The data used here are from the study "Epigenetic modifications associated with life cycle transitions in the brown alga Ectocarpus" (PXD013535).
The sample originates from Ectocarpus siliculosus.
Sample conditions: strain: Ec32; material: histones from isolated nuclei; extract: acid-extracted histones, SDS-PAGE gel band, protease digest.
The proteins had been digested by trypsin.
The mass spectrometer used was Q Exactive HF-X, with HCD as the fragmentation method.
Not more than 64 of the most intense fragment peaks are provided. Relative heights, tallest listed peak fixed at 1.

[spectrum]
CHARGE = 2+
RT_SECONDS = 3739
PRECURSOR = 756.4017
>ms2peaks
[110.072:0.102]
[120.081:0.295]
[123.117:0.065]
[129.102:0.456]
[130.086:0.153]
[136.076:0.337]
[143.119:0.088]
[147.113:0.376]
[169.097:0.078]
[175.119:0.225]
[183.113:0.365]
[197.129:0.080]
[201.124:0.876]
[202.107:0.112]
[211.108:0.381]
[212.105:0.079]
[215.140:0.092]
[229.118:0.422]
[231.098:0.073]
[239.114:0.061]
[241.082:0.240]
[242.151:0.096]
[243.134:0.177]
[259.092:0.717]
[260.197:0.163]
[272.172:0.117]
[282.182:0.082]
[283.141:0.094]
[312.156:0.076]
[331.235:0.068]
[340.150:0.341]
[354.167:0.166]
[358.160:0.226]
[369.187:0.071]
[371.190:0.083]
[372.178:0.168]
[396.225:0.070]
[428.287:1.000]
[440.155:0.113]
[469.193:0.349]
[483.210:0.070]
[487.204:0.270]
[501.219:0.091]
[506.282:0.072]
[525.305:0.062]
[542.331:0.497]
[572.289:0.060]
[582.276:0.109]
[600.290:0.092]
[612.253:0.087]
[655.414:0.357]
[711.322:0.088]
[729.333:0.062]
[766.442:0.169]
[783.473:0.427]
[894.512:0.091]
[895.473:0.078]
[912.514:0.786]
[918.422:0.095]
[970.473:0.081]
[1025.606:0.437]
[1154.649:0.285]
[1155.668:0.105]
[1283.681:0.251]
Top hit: EVEELEQLNPAIK (99%)
Mods: none
Intensity explained: 81%
Bonds covered: 11 of 12
Protein: Trigger factor ribosome-binding bacterial domain-containing protein (Esi_0195_0023, D7FPQ2)
Residues: 48-60
Measured neutral mass: 1510.789 Da
Order not fixed by the main ion series: E1-V2
Fragment assignments:
y1-H2O: 129.102
y1-NH3: 130.086
y1: 147.113
int PA: 169.097
a2: 201.124
b2-H2O: 211.108
int NP: 212.105
int EL-CO: 215.140
b2: 229.118
int EE-CO: 231.098
int EE-H2O: 241.082
int QL: 242.151
int EL: 243.134
int EE: 259.092
y2: 260.197
int PAI: 282.182
int NPA: 283.141
y3: 331.235
b3-H2O: 340.150
int EEL-H2O: 354.167
b3: 358.160
int LEQ: 371.190
int EEL: 372.178
int LNPA: 396.225
y4: 428.287
b4-H2O: 469.193
b4: 487.204
int EELE: 501.219
y5-NH3: 525.305
y5: 542.331
a5: 572.289
b5-H2O: 582.276
b5: 600.290
y6: 655.414
b6-H2O: 711.322
b6: 729.333
y7-NH3: 766.442
y7: 783.473
y8-H2O: 894.512
y8: 912.514
b8: 970.473
y9: 1025.606
y10: 1154.649
y11: 1283.681